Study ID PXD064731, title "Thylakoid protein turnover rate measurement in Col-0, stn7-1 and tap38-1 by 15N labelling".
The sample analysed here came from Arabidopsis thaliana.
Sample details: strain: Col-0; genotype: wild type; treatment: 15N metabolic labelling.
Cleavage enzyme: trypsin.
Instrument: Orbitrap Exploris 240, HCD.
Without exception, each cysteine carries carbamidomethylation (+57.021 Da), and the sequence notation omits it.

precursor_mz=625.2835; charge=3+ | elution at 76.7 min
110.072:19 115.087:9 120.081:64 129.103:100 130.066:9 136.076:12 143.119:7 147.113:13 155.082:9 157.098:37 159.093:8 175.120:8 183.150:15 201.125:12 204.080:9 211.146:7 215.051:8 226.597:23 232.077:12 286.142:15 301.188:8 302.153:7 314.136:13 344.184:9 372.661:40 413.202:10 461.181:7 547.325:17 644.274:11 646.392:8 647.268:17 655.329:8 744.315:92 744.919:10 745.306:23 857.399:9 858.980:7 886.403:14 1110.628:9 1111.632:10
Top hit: ACPTDVLEMIPWD(-h2o)GCK
Assignment confidence: fairly confident, 85%
Also possible: anything else [doubtful, 15%]
Modifications: dehydration on D13
Calculated monoisotopic mass: 1872.8209 Da
Precursor mass error: +4.2 ppm
Matched intensity: 50%
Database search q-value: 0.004
Source protein: Photosystem I iron-sulfur center (psaC, P62090)
Residues: 20-35
Species: Arabidopsis thaliana
Observed mass: 1872.829 Da
Annotation: 129.103 -> y(1)-H2O, 744.315 -> y(6), 372.661 -> y(6)^2, 647.268 -> y(5), 886.403 -> b(8), 314.136 -> int(PTD), 147.113 -> y(1), 232.077 -> b(2), 644.274 -> b(6), 413.202 -> int(PTDV), 857.399 -> y(7), 204.080 -> a(2), 159.093 -> imm(W), 655.329 -> int(PTDVLE), 461.181 -> y(4)